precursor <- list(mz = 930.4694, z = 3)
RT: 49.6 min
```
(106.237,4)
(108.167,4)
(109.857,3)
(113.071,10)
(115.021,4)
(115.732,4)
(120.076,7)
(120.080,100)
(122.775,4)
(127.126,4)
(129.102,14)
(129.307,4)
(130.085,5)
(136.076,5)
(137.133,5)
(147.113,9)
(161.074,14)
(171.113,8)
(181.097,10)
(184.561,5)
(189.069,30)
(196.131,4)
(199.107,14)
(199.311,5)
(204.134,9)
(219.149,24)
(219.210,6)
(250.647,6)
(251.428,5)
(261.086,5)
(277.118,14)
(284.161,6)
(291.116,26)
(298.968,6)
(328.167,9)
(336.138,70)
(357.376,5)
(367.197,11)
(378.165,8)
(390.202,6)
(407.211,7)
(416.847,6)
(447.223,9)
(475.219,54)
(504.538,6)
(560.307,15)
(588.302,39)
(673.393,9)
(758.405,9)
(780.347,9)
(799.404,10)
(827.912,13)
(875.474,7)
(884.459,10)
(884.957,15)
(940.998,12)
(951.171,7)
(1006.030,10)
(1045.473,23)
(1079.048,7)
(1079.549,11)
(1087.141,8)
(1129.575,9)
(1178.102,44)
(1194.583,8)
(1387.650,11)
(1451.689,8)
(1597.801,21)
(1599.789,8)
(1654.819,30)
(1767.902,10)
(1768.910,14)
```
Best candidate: GMFVPTFEIIGPIKVDH(+57.02)AYSYYGK
Reliability: fair, 70%
Alternatives: none
Ions assigned: 120.080 -> imm(F); 129.102 -> y1-H2O; 130.085 -> y1-NH3; 136.076 -> imm(Y); 147.113 -> y1; 161.074 -> a2; 171.113 -> internal IG; 181.097 -> internal PT-H2O; 189.069 -> b2; 199.107 -> internal PT; 204.134 -> y2; 277.118 -> internal FE; 336.138 -> b3; 367.197 -> y3; 378.165 -> internal TFE; 390.202 -> internal FEI; 475.219 -> internal PTFE; 588.302 -> internal PTFEI; 780.347 -> y6; 799.404 -> y13^2; 827.912 -> y14^2; 884.459 -> y15^2; 884.957 -> y15^2 M+1; 940.998 -> y16^2; 1045.473 -> y8; 1079.048 -> y18^2; 1079.549 -> y18^2 M+1; 1129.575 -> y19^2; 1178.102 -> y20^2; 1387.650 -> y11; 1597.801 -> y13; 1654.819 -> y14; 1767.902 -> y15; 1768.910 -> y15 M+1

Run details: Source species: Prevotella intermedia ATCC 25611 = DSM 20706. The sample: strain: ATCC 25611. Proteolysis: trypsin. Acquired on Orbitrap Fusion Lumos.